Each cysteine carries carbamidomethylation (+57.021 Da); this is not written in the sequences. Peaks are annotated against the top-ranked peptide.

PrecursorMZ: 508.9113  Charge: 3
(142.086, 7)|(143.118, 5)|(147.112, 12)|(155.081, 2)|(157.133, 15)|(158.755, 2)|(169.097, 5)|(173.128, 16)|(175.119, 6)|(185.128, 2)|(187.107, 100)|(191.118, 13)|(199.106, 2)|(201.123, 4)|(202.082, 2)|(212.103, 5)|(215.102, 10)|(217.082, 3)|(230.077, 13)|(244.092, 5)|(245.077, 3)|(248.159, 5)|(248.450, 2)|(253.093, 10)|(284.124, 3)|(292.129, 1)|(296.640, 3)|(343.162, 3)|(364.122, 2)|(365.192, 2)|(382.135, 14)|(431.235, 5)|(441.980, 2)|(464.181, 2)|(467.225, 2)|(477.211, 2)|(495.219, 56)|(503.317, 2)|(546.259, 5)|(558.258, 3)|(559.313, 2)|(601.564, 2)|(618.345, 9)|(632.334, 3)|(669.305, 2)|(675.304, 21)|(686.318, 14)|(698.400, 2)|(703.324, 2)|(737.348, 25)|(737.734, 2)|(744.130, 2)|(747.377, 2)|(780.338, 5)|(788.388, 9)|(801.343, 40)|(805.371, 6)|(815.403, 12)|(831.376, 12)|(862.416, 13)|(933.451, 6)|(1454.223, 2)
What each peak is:
495.219: b4
382.135: b3
862.416: y7
147.112: y1
253.093: b2
618.345: y5
933.451: y8
296.640: b5++
284.124: int(PAD)
364.122: b3-H2O
365.192: y6-H2O++
503.317: y4
467.225: y8++
477.211: b4-H2O
Rank 1: HDELPADEDDLKK
Certainty: high, 99%
Alternative assignments: none
Molecular formula: C64H101N17O26
Monoisotopic mass: 1523.7104 Da
Precursor error: +1.1 ppm
Bond coverage: 8 of 12
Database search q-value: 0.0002
Taxon: Caenorhabditis elegans
Measured neutral mass: 1523.712 Da
Stretches of unproven order: H1-D2, D7-E8, D10-K12

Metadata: Material from Caenorhabditis elegans was analysed. Experimental condition: material: whole worm lysate, RNA bait pulldown; time: gravid adult; medium: NGM plates with E. coli HB101. The digesting enzyme was trypsin. Acquisition instrument: Q Exactive. Fragment peaks have been charge-reduced to 1+ wherever their charge could be determined.